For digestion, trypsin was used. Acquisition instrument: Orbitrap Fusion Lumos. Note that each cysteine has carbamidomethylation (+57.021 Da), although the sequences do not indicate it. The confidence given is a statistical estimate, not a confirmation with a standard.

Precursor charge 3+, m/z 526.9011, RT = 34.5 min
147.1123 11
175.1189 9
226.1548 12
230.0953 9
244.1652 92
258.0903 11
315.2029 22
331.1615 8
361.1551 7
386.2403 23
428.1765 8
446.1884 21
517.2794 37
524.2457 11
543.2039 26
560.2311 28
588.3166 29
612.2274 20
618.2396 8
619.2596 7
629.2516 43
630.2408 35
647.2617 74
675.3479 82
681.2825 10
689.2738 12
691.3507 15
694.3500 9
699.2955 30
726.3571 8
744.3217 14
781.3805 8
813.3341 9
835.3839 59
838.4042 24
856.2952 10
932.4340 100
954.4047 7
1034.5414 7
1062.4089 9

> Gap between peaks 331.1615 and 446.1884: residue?
The difference is 115.0269, which corresponds to aspartate (D), residue mass 115.0269.

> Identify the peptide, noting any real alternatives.
#1 KDSDNSPCSAMAAPK - 0.99

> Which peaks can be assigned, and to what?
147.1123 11 y(1)
175.1189 9 ?
226.1548 12 y(2)-H2O
230.0953 9 internal PC-CO
244.1652 92 y(2)
258.0903 11 internal PC
315.2029 22 y(3)
331.1615 8 b(3)
361.1551 7 internal SAMA
386.2403 23 y(4)
428.1765 8 b(4)-H2O
446.1884 21 b(4)
517.2794 37 y(5)
524.2457 11 ?
543.2039 26 b(5)-NH3
560.2311 28 b(5)
588.3166 29 y(6)
612.2274 20 ?
618.2396 8 internal PCSAMA
619.2596 7 ?
629.2516 43 b(6)-H2O
630.2408 35 b(6)-NH3
647.2617 74 b(6)
675.3479 82 y(7)
681.2825 10 ?
689.2738 12 ?
691.3507 15 ?
694.3500 9 ?
699.2955 30 ?
726.3571 8 ?
744.3217 14 b(7)
781.3805 8 ?
813.3341 9 ?
835.3839 59 y(8)
838.4042 24 ?
856.2952 10 ?
932.4340 100 y(9)
954.4047 7 ?
1034.5414 7 ?
1062.4089 9 b(10)